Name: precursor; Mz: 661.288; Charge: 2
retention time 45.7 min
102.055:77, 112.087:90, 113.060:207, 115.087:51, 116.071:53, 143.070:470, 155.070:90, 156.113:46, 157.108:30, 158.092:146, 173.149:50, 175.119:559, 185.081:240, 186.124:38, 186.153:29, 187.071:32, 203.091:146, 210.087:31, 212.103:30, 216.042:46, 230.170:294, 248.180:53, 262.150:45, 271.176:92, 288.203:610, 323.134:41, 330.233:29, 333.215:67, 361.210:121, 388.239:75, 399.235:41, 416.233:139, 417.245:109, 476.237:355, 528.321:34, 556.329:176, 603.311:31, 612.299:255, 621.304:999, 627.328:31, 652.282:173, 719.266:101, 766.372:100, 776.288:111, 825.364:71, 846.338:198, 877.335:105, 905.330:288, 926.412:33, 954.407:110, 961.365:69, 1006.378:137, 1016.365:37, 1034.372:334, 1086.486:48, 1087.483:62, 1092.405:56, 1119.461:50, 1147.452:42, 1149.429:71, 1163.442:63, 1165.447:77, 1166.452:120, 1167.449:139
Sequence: (tmt)-MDY(ph)GEELR
Posterior probability: 99%
Modifications: a TMT 6/10/11-plex tag on the N-terminus and phosphorylation on Y3 | Elemental formula: C50[13C]4H86N12[15N]O21PS | Bond coverage: 7 of 7 | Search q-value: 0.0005 | Protein match: Synaptotagmin-11 (SYT11, Q9BT88) | Residues: 126-133 | Protein's organism: Homo sapiens | Measured neutral mass: 1320.561 Da | Stretches of unproven order: none
Assignments: 102.06 imm. E, 112.09 imm. R-NH3, 157.11 y1-H2O, 158.09 y1-NH3, 175.12 y1, 187.07 int(GE), 216.04 imm. Y(ph), 230.17 whole tag, 271.18 y2-NH3, 288.20 y2, 333.22 a1, 361.21 b1, 399.24 y3-H2O, 417.25 y3, 476.24 b2, 603.31 y5, 612.30 prec-H3PO4++, 652.28 prec-H2O++, 719.27 b3, 776.29 b4, 846.34 y6, 877.34 a5, 905.33 b5, 961.37 y7, 1006.38 a6, 1016.37 b6-H2O, 1034.37 b6, 1119.46 a7, 1147.45 b7

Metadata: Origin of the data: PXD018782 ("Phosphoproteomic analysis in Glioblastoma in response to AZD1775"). Material from Homo sapiens was analysed. Sample details: strain: patient-derived xenograft line GBM84; material: glioblastoma xenograft tumour tissue; health: glioblastoma; method: TMT10plex labelling. Protease for the digest: trypsin. Fragmented by HCD.